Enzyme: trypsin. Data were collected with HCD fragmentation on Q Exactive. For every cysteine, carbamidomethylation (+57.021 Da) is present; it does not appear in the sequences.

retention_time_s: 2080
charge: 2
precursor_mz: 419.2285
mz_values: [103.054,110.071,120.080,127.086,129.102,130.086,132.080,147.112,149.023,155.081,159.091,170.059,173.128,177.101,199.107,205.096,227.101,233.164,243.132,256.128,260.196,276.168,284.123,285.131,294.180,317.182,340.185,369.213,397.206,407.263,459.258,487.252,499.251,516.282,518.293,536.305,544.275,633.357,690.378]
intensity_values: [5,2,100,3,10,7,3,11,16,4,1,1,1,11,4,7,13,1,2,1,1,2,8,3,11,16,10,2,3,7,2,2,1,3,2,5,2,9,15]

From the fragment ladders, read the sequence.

The neutral mass of the precursor (m/z 419.2285, 2+) is 836.442 Da.

Series: y; read from: C-terminus; start: water plus a proton (19.018):
y1 147.112: +128.094 = K
y2 294.180: +147.068 = F
y3 407.263: +113.083 = L/I
y4 536.305: +129.042 = E
y5 633.357: +97.052 = P
y6 690.378: +57.021 = G
MH+ exceeds the last y ion by 147.07, corresponding to F

b ions, from the N-terminus, starting at a proton (1.007):
b2 205.096: +204.089 = a gap that may be F + G (this step gives no order)
b ion 544.275: +339.179 = a gap, left open
Step from the final b ion to the whole peptide (MH+ - H2O): 275.16 = a gap that may be F + K (this step gives no order)

FGPELFK, calculated mass 836.443 Da, is the peptide that was matched. The steps do not tell L from I, so the letters chosen there are not shown by the ladders.

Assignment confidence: 0.99
Ion assignments: 120.080 imm(F) | 317.182 y5^2+ | 690.378 y6 | 227.101 internal PE | 177.101 a2 | 147.112 y1 | 294.180 y2 | 340.185 internal PEL | 129.102 y1-H2O | 633.357 y5 | 284.123 internal GPE | 205.096 b2 | 130.086 y1-NH3 | 407.263 y3 | 536.305 y4 | 199.107 internal PE-CO | 155.081 internal GP | 127.086 internal GP-CO | 516.282 a5 | 397.206 internal GPEL | 518.293 y4-H2O | 276.168 y2-H2O | 243.132 internal EL | 544.275 b5 | 487.252 internal PELF